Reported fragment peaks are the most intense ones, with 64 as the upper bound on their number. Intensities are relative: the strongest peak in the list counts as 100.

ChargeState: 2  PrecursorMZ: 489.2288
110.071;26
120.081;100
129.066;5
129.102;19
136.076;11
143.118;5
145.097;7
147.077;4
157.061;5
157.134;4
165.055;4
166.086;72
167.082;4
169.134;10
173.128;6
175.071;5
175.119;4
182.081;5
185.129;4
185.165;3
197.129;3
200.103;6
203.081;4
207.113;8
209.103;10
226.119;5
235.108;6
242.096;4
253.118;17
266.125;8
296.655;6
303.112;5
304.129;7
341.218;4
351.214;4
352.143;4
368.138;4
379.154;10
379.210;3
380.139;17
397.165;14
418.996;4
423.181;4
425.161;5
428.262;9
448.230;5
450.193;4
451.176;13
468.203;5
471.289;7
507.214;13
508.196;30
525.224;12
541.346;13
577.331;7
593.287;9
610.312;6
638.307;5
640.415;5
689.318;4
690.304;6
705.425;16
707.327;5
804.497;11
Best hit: QMHAGISSF
Estimated confidence: 0.99
Modified residues: none
Elemental formula: C42H64N12O13S
Monoisotopic mass: 976.4437 Da
Mass error: -0.6 ppm
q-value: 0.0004
Organism: Homo sapiens
Measured neutral mass: 976.443 Da
Peak annotations:
120.081  F immonium
166.086  y1
508.196  b5-NH3
110.071  H immonium
253.118  y2
380.139  b3-NH3
397.165  b3
507.214  b5-H2O
451.176  b4-NH3
525.224  b5
379.154  b3-H2O
209.103  int HA
266.125  int HAG
235.108  y2-H2O
610.312  a6
175.071  int SS
129.066  int AG
468.203  b4
638.307  b6
157.061  int SS-H2O
707.327  b7-H2O
450.193  b4-H2O
242.096  b2-H2O
147.077  int SS-CO
379.210  int HAGI

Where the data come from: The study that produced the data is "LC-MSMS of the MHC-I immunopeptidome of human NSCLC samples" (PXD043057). Organism(s): Homo sapiens. Proteogenomic study of the MHC class I immunopeptidome of primary non-small cell lung cancer tumors, using sample-specific RNA-seq databases to identify MHC I-associated peptides and classify them as mutated or unmutated tumor antigens. All runs are tumor samples from individual patients, some injected twice, with no treatment or control groups. Experimental condition: material: lung tumor tissue; clinical group: non-small cell lung carcinoma; extract: MHC class I immunoprecipitation (W6/32), eluted peptides. The peptides were measured without protease digestion. Instrument for these spectra: orbitrap.